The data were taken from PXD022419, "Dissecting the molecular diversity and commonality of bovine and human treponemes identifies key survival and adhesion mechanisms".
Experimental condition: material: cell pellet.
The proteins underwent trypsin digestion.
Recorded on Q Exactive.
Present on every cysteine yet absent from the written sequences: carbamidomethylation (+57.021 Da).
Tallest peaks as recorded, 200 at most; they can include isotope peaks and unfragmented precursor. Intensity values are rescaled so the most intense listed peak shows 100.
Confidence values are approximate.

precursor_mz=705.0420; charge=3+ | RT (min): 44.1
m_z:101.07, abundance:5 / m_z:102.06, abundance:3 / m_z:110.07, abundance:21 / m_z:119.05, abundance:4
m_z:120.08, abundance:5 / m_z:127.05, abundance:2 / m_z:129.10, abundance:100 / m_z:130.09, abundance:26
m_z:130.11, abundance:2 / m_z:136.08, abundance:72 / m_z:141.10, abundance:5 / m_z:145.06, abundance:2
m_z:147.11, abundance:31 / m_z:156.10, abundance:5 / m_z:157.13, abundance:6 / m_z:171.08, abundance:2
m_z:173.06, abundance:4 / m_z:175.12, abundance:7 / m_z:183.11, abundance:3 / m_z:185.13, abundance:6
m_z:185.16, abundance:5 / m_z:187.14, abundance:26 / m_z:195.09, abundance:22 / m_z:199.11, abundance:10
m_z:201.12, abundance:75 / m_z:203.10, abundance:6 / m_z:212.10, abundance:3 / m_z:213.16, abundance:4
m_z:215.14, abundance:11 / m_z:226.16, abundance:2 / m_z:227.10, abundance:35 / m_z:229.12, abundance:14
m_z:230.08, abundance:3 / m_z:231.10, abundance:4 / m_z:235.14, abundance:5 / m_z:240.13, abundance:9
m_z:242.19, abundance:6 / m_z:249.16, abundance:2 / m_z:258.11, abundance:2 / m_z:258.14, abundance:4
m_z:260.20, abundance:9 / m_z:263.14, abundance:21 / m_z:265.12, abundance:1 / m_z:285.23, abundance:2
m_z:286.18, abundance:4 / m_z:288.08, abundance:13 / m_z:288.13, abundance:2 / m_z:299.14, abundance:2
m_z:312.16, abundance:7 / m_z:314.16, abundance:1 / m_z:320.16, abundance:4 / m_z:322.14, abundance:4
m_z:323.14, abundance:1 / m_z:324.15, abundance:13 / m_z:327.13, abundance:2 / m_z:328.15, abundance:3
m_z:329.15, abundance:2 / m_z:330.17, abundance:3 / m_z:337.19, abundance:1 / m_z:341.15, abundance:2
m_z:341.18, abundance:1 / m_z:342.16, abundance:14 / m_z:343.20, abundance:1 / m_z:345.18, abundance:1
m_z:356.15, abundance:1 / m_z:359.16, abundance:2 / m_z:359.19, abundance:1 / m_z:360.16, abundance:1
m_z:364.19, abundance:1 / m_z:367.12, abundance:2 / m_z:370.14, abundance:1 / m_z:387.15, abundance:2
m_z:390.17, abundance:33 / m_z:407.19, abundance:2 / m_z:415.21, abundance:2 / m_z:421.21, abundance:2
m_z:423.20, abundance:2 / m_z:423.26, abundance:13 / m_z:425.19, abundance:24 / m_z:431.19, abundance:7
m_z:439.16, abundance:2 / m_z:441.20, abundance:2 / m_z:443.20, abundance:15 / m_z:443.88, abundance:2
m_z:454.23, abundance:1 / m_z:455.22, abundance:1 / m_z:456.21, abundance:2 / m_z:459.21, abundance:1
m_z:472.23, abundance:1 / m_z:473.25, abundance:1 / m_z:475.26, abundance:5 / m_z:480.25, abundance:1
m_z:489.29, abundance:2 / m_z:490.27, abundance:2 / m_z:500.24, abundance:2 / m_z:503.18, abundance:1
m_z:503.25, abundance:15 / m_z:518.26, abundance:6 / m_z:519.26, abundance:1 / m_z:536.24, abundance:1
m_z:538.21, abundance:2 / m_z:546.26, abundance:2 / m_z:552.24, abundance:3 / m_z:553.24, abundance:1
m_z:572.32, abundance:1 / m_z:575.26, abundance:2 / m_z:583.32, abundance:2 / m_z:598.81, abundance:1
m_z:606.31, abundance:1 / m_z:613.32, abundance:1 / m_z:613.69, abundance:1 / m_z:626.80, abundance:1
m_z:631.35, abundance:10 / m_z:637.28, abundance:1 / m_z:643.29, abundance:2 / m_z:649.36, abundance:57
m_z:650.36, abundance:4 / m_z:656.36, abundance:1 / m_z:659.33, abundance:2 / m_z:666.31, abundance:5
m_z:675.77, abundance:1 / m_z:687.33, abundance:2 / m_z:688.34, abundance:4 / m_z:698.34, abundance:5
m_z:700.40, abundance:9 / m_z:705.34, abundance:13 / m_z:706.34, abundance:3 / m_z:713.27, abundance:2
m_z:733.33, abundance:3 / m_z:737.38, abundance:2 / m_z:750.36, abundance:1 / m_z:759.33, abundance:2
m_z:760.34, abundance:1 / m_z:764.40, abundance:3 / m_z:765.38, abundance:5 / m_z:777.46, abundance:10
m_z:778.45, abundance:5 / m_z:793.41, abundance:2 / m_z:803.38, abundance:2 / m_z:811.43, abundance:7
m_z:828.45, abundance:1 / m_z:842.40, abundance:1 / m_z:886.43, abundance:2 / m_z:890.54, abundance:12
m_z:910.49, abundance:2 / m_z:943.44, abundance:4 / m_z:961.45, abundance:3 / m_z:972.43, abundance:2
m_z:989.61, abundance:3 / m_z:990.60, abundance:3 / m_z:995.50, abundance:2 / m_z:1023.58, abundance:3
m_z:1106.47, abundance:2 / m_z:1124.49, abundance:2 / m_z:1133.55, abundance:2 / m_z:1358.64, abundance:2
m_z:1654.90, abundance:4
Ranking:
1. DITEKTDTGYVIKPEYLK 0.99
Backbone bonds with an ion: 12 of 17
Neutral mass: 2112.104 Da
Peak annotations: 147.11 (y1) | 260.20 (y2) | 423.26 (y3) | 649.36 (y5) | 777.46 (y6) | 890.54 (y7) | 989.61 (y8) | 1654.90 (y14) | 229.12 (b2) | 330.17 (b3) | 459.21 (b4) | 803.38 (b7) | 961.45 (b9) | 129.10 (y1-H2O) | 130.09 (y1-NH3) | 242.19 (y2-H2O) | 631.35 (y5-H2O) | 312.16 (b3-H2O) | 441.20 (b4-H2O) | 886.43 (b8-H2O) | 943.44 (b9-H2O) | 472.23 (b9-H2O^2) | 201.12 (a2) | 320.16 (int(GYV)) | 322.14 (int(TGY)) | 341.18 (int(TEK-H2O)) | 345.18 (int(KTD)) | 359.19 (int(TEK)) | 390.17 (int(PEY)) | 421.21 (int(TGYV)) | 503.25 (int(PEYL)) | 518.26 (int(KPEY)) | 102.06 (Imm-E) | 136.08 (Imm-Y) | 130.11 (y1-H2O+i) | 519.26 (int(KPEY)+i) | 650.36 (y5+i)